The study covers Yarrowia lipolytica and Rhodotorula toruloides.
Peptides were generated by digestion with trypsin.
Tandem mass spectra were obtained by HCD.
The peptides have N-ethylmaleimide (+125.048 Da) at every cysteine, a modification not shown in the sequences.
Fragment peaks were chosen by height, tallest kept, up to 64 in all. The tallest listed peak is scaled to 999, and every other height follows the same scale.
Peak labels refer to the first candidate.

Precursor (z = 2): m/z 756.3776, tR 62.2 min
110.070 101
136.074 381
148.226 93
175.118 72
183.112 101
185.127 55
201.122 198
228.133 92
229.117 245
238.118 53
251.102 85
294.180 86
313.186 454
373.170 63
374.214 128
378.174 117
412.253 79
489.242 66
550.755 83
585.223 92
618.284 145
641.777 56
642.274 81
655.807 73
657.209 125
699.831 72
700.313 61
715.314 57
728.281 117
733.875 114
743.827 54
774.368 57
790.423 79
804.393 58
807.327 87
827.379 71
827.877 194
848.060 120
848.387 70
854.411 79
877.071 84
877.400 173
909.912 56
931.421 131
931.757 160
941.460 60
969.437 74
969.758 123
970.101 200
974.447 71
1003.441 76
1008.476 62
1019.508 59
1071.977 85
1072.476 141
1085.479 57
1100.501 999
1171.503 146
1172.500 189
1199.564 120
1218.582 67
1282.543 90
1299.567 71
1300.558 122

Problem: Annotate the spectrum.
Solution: 110.070 imm. H; 185.127 b2; 294.180 y2; 313.186 b3; 412.253 b4; 550.755 y9^2; 655.807 y11-NH3^2; 699.831 y12^2; 774.368 y6; 1003.441 y8; 1100.501 y9; 1199.564 y10; 1218.582 b11

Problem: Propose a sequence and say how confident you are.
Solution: IAQVPNDHVEDFK (almost certain, 99%)

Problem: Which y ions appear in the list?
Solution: y2, y6, y8, y9, y10 and y12.